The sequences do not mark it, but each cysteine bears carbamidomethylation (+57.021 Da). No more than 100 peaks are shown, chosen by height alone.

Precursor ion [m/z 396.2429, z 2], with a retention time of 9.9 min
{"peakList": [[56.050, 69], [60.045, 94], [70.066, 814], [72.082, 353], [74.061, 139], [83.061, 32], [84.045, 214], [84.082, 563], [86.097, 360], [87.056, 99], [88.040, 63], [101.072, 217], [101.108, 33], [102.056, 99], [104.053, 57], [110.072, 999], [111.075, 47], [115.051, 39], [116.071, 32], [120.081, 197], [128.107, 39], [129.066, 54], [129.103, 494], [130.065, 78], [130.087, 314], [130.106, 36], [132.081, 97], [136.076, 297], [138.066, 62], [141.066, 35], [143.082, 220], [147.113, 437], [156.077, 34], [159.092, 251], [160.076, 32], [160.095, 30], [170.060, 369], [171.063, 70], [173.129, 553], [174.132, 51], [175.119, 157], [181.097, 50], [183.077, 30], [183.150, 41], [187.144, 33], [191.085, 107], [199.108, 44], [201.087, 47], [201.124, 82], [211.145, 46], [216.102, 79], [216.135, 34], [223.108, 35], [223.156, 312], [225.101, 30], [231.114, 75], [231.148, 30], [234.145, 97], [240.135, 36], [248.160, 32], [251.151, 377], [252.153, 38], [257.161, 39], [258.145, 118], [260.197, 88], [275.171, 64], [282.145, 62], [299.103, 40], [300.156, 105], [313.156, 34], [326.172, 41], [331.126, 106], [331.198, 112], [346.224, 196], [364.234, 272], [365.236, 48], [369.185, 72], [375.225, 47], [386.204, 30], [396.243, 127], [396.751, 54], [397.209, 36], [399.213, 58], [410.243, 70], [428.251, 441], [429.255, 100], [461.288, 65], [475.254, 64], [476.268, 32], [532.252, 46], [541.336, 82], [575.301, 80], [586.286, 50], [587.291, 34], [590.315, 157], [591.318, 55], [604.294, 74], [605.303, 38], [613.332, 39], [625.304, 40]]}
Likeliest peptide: HLIPPSK
ID confidence: 90%
Alternatives: HLLPPSK 5%
These differ only by I and L, which have the same mass.
Modified residues: none
Cleavages seen: 5 of 6
Residues the ladder does not order: H1-L2
What each peak is (first sequence): 110.07 (immonium H), 70.07 (immonium P), 84.08 (immonium K-NH3), 129.10 (y1-H2O), 428.25 (y4), 147.11 (y1), 251.15 (b2), 86.10 (immonium L/I), 130.09 (y1-NH3), 223.16 (a2), 364.23 (b3), 346.22 (b3-H2O), 396.24 (precursor 2+), 331.20 (y3), 429.26 (y4 13C), 234.15 (y2), 60.05 (immonium S), 541.34 (y5), 410.24 (y4-H2O), 461.29 (b4), 282.15 (int. PPS), 365.24 (b3 13C), 111.08 (immonium H 13C), 252.15 (b2 13C), 130.11 (y1-H2O 13C), 216.14 (y2-H2O), 101.11 (immonium K), 231.15 (b4 2+)

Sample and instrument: Cleaved with trypsin. Spectra were acquired by HCD fragmentation.